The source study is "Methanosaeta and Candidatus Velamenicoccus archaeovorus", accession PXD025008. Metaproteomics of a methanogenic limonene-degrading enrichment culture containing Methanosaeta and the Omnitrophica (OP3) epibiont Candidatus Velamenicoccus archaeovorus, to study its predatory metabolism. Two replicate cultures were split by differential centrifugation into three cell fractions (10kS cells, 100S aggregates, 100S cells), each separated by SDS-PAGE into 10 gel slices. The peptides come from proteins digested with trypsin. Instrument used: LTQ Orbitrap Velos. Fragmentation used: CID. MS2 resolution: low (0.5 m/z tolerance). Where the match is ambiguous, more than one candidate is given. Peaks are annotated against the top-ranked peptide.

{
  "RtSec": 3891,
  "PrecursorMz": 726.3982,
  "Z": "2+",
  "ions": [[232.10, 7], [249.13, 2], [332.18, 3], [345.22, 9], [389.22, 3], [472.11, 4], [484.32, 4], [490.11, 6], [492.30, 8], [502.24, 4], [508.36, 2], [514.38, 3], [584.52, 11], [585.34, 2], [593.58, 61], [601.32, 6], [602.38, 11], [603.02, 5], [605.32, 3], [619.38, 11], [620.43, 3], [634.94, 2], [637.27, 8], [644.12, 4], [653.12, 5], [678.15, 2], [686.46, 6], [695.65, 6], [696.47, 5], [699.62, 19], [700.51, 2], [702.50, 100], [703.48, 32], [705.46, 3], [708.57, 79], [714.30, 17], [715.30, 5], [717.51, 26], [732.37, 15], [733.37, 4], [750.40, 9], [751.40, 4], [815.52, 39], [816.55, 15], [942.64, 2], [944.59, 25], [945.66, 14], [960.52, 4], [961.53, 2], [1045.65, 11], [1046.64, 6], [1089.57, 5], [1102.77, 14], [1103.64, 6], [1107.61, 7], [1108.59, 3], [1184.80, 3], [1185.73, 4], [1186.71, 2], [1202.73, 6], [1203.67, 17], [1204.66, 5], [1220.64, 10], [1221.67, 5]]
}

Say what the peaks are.
y_2 +GR = 232.10, y_3 +I = 345.22, y_4 +F = 492.30, y_5 +L = 605.32, y_6 +P = 702.50, y_7 +L = 815.52, y_8 +E = 944.59, y_9 +T = 1045.65, y_10 +G = 1102.77, y_11 +T = 1203.67, y_11^2 = 602.38, b_2 +FT = 249.13, b_5 +TGT = 508.36, b_6 +E = 637.27, b_7 +L = 750.40, b_9 +PL = 960.52, b_10 +F = 1107.61, b_11 +I = 1220.64, y_11-H2O = 1185.73, y_11-H2O^2 = 593.58, b_3-H2O = 332.18, b_4-H2O = 389.22, b_6-H2O = 619.38, b_7-H2O = 732.37, b_9-H2O = 942.64, b_10-H2O = 1089.57, b_11-H2O = 1202.73, parent-H2O^2 = 717.51, b_6-H2O 13C = 620.43, y_6 13C = 703.48, b_7-H2O 13C = 733.37, b_7 13C = 751.40, y_7 13C = 816.55, y_8 13C = 945.66, b_9 13C = 961.53, y_9 13C = 1046.64, y_10 13C = 1103.64, b_10 13C = 1108.59, y_11 13C = 1204.66, b_11 13C = 1221.67

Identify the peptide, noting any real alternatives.
FTTGTELPLFIGR (prob. 0.99)